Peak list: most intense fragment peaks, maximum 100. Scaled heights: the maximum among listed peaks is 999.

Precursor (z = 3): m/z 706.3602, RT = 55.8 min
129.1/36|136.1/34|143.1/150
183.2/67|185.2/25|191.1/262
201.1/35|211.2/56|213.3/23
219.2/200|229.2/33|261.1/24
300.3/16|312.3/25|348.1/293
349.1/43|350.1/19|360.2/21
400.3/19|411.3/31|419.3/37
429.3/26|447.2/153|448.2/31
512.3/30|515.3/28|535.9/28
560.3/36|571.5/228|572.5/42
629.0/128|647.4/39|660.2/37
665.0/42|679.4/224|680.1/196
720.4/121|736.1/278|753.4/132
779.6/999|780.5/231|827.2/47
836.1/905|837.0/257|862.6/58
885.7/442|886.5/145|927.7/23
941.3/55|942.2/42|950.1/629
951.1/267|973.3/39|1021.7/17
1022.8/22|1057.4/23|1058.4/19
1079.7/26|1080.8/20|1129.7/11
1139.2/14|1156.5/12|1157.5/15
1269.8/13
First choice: SMEVLSITDAGSGGSPVPTRR
ID confidence: probable, 90%
Runners-up: none
PTMs: none
Monoisotopic mass: 2116.0583 Da
Backbone bonds with an ion: 9 of 20
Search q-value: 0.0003
Organism: Mus musculus
Neutral mass: 2116.059 Da
Peaks accounted for:
  191.1 a2
  201.1 b2-18
  219.2 b2
  348.1 b3
  419.3 a4
  429.3 b4-18
  447.2 b4
  448.2 b4 13C
  512.3 y4-17
  515.3 b10-18^2
  535.9 y11^2
  560.3 b5
  571.5 y12^2
  629.0 y13^2
  647.4 b6
  679.4 y14^2
  736.1 y15^2
  779.6 y16^2
  836.1 y17^2
  885.7 y18^2
  950.1 y19^2

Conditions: Organism(s): Mus musculus. The sample: strain: Swiss; material: brain synaptic membrane fraction; time: postnatal day 15. The proteins had been digested by trypsin. The mass spectrometer used was Orbitrap Fusion, with HCD as the fragmentation method. Expect fragment mass errors of up to 0.5 m/z.